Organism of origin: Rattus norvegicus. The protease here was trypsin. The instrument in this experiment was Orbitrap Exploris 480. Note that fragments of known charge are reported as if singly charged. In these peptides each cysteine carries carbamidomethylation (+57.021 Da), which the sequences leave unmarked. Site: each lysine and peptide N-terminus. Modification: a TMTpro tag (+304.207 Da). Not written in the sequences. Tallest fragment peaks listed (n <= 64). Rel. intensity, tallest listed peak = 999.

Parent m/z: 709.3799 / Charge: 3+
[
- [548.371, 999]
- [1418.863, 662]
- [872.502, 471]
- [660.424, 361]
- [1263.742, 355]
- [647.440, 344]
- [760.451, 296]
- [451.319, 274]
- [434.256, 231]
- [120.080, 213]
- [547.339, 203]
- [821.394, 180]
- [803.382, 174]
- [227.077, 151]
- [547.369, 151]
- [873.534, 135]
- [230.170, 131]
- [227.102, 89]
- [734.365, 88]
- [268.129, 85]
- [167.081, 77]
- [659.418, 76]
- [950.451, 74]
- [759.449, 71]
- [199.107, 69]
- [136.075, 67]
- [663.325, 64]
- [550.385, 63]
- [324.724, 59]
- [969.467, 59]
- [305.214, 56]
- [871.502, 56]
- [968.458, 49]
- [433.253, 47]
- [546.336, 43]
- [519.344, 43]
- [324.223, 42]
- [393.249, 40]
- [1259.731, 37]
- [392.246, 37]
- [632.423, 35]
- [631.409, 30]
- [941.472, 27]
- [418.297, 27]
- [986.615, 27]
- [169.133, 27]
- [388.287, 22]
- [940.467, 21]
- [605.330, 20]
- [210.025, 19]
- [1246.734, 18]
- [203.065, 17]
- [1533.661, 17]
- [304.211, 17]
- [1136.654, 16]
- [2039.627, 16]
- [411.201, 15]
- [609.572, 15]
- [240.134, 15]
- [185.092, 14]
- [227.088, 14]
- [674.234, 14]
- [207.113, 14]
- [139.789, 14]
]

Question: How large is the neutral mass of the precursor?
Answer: It is 2125.118 Da, since (m/z − 1.00728) × 3 gives that value.

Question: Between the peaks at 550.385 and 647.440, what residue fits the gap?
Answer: The observed gap, 97.055, agrees with the residue mass of proline (P), 97.053.

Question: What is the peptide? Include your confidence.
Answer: NEDASFPSTPEPVK (probable, 95%); alternatively ENDASFPSTPEPVK (outside chance, 5%)

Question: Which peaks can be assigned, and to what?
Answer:
120.080  imm. F
305.214  cleaved tag
324.223  y3²⁺
451.319  y1
550.385  y2
647.440  y3
663.325  b3
734.365  b4
759.449  y4-NH3
803.382  b5-H2O
821.394  b5
873.534  y5
940.467  a6
950.451  b6-H2O
968.458  b6
969.467  b6 13C

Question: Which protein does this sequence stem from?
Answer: Reticulon-4 (Rtn4, Q9JK11), residues 421 to 434.

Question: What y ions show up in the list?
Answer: y1, y2, y3 and y5.

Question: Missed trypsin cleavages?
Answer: No, none.